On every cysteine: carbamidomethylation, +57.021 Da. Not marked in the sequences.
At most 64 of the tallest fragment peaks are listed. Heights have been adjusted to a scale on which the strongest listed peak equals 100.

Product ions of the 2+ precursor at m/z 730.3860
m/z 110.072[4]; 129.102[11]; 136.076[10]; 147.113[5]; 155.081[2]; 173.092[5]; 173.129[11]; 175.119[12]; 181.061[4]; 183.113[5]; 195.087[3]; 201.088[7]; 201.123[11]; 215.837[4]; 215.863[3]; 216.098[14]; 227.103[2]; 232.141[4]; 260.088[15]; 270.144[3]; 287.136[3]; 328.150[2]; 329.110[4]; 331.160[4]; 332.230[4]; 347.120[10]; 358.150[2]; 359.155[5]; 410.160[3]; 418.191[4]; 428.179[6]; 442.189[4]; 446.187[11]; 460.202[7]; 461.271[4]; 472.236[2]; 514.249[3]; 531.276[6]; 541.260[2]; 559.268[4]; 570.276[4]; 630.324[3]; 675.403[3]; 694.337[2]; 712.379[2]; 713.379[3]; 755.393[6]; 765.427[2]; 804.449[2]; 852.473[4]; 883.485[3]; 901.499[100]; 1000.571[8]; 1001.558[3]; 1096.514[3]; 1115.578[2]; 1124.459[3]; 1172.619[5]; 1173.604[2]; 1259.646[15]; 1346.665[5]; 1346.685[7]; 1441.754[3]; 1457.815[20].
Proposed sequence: ISSGDVPETIEGKK
Match probability: 99%
Molecular formula: C62H106N16O24; Calculated monoisotopic mass: 1458.7566 Da; Explained intensity: 61%; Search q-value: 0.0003; Protein match: Clp R domain-containing protein (LOC100825356, I1ITH3); Location: 315-328
Peak labels: y1-18 = 129.102; y1 = 147.113; a2 = 173.129; b2-18 = 183.113; b2 = 201.123; int PE = 227.103; int SGD = 260.088; b3-18 = 270.144; int PET = 328.150; y3 = 332.230; int SSGD = 347.120; int SGDV = 359.155; b5-18 = 442.189; b5 = 460.202; y4 = 461.271; a6 = 531.276; b6-18 = 541.260; b6 = 559.268; int PETIE = 570.276; y12(2+) = 630.324; y6 = 675.403; y7 = 804.449; y8-18 = 883.485; y8 = 901.499; y9 = 1000.571; y10 = 1115.578; y11 = 1172.619; y12 = 1259.646; y13 = 1346.685

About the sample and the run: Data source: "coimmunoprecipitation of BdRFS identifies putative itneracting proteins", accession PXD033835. The origin of the sample is Brachypodium distachyon. Protease used: trypsin. The mass spectrometer was Q Exactive HF. Multiply charged fragments may be listed at their singly charged m/z, since the data were charge-deconvoluted.